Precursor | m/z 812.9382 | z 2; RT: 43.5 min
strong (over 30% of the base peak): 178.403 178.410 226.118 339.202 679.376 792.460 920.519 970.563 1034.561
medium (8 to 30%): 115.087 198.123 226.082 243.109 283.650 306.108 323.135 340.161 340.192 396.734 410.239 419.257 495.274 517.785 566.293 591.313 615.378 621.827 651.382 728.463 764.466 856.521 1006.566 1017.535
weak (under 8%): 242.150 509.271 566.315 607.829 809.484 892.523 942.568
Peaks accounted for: 339.20 = int. PQL, 340.16 = int. QNP, 410.24 = int. PQLA, 419.26 = b1, 566.29 = b2, 591.31 = y5, 615.38 = b3-CH4SO, 651.38 = a3, 679.38 = b3, 728.46 = b4-CH4SO, 764.47 = a4, 792.46 = b4, 856.52 = b5-CH4SO, 892.52 = a5, 920.52 = b5, 970.56 = b6-CH4SO, 1006.57 = a6, 1017.54 = b6-NH3, 1034.56 = b6
Peptide: [TMTpro]-NM[Oxidation]LLQNPQLAY
Conf.: 99%
Modifications: a TMTpro tag on the N-terminus and oxidation on M2; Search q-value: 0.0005; Observed mass: 1623.862 Da; Peptide ends: one end was not made by the enzyme; Residues the ladder does not order: P7-Y11

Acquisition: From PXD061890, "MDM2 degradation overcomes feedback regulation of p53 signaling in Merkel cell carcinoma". The origin of the sample is Homo sapiens. The protein sample was treated with trypsin for digestion. These are HCD spectra acquired on Orbitrap Fusion Lumos.